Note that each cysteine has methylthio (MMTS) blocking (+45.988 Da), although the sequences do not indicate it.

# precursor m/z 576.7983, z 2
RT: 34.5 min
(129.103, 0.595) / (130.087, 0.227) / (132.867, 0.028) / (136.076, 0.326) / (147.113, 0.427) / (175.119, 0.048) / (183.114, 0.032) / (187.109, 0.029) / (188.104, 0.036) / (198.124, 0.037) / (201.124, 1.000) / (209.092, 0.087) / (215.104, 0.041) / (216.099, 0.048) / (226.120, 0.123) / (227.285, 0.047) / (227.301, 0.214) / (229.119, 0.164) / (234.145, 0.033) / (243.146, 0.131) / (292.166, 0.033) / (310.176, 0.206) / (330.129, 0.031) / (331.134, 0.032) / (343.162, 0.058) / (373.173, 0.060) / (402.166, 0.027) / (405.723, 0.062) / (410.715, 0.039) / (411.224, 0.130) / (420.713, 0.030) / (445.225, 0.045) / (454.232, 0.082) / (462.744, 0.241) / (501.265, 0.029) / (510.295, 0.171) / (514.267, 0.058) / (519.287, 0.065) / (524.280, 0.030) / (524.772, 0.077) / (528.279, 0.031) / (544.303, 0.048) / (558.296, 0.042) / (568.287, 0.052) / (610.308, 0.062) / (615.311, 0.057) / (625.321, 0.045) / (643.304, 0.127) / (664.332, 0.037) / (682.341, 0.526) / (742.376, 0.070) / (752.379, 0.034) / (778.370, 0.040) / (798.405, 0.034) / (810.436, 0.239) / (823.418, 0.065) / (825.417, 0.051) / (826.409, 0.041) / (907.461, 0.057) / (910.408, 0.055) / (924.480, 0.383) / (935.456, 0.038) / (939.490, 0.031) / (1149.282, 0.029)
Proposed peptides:
  DINKGDVTYK	99%
PTMs: none
Calculated monoisotopic mass: 1151.5823 Da
Precursor mass error: -0.2 ppm
Backbone bonds with an ion: 9 of 9
Measured neutral mass: 1151.582 Da
Ion assignments:
(129.103, 0.595) [y1-H2O] / (130.087, 0.227) [y1-NH3] / (132.867, 0.028) [?] / (136.076, 0.326) [Y immonium] / (147.113, 0.427) [y1] / (175.119, 0.048) [?] / (183.114, 0.032) [?] / (187.109, 0.029) [DV-CO internal] / (188.104, 0.036) [?] / (198.124, 0.037) [?] / (201.124, 1.000) [a2] / (209.092, 0.087) [?] / (215.104, 0.041) [DV internal] / (216.099, 0.048) [?] / (226.120, 0.123) [?] / (227.285, 0.047) [?] / (227.301, 0.214) [?] / (229.119, 0.164) [b2] / (234.145, 0.033) [?] / (243.146, 0.131) [NK internal] / (292.166, 0.033) [y2-H2O] / (310.176, 0.206) [y2] / (330.129, 0.031) [?] / (331.134, 0.032) [?] / (343.162, 0.058) [b3] / (373.173, 0.060) [GDVT internal] / (402.166, 0.027) [?] / (405.723, 0.062) [y7 2+] / (410.715, 0.039) [?] / (411.224, 0.130) [y3] / (420.713, 0.030) [?] / (445.225, 0.045) [?] / (454.232, 0.082) [b4-NH3] / (462.744, 0.241) [y8 2+] / (501.265, 0.029) [?] / (510.295, 0.171) [y4] / (514.267, 0.058) [?] / (519.287, 0.065) [y9 2+] / (524.280, 0.030) [?] / (524.772, 0.077) [?] / (528.279, 0.031) [b5] / (544.303, 0.048) [?] / (558.296, 0.042) [?] / (568.287, 0.052) [precursor-NH3 2+] / (610.308, 0.062) [?] / (615.311, 0.057) [a6] / (625.321, 0.045) [y5] / (643.304, 0.127) [b6] / (664.332, 0.037) [y6-H2O] / (682.341, 0.526) [y6] / (742.376, 0.070) [b7] / (752.379, 0.034) [?] / (778.370, 0.040) [?] / (798.405, 0.034) [?] / (810.436, 0.239) [y7] / (823.418, 0.065) [?] / (825.417, 0.051) [b8-H2O] / (826.409, 0.041) [?] / (907.461, 0.057) [y8-NH3] / (910.408, 0.055) [?] / (924.480, 0.383) [y8] / (935.456, 0.038) [?] / (939.490, 0.031) [?] / (1149.282, 0.029) [?]

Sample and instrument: Organism(s): Arabidopsis thaliana. Sample conditions: strain: Col-0; material: seedlings, 7-day-old; extract: streptavidin pull-down of biotinylated proteins, on-bead trypsin digest. The proteins were cleaved with trypsin. Instrument: Orbitrap Exploris 480; fragmentation: HCD.